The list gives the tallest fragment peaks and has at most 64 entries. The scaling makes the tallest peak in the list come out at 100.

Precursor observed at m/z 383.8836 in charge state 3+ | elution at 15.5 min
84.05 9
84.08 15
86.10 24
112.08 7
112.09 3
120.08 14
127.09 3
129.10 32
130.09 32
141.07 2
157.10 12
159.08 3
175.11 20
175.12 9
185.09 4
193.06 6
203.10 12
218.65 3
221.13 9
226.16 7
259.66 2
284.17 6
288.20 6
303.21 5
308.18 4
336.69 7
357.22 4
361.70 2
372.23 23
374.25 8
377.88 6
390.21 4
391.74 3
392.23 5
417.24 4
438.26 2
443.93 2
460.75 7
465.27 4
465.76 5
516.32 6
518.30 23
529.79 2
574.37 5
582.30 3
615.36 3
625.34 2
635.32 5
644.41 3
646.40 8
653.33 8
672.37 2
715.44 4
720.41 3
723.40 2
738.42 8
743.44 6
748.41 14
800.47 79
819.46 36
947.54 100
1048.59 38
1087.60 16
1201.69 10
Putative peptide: TTFGPKSQRK
Confidence in the match: 0.99
Error: -1.1 ppm
Intensity explained: 61%
Bonds covered: 7 of 9
Organism: Homo sapiens
Observed mass: 1148.629 Da
Order not shown by the fragments: S7-Q8, R9-K10
Annotation: 84.05 -> Imm-Q-NH3; 84.08 -> Imm-K-NH3; 112.09 -> Imm-R-NH3; 120.08 -> Imm-F; 129.10 -> y1-H2O; 130.09 -> y1-NH3; 175.11 -> a2; 185.09 -> b2-H2O; 203.10 -> b2; 226.16 -> internal PK; 259.66 -> y4^2+; 303.21 -> y2; 372.23 -> y6^2+; 391.74 -> y7-H2O^2+; 392.23 -> y7-NH3^2+; 465.27 -> y8-H2O^2+; 465.76 -> y8-NH3^2+; 518.30 -> y4; 646.40 -> y5; 800.47 -> y7; 947.54 -> y8; 1048.59 -> y9

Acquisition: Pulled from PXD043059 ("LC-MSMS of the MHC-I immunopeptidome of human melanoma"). Origin (species): Homo sapiens. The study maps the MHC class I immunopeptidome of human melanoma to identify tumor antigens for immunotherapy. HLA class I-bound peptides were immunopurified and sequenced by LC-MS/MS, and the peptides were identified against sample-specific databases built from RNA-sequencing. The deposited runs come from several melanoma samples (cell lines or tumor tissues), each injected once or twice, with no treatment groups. Sample details: extract: MHC class I immunoprecipitated peptides. Data were acquired on peptides that had not been treated with a protease. For these measurements the instrument was orbitrap.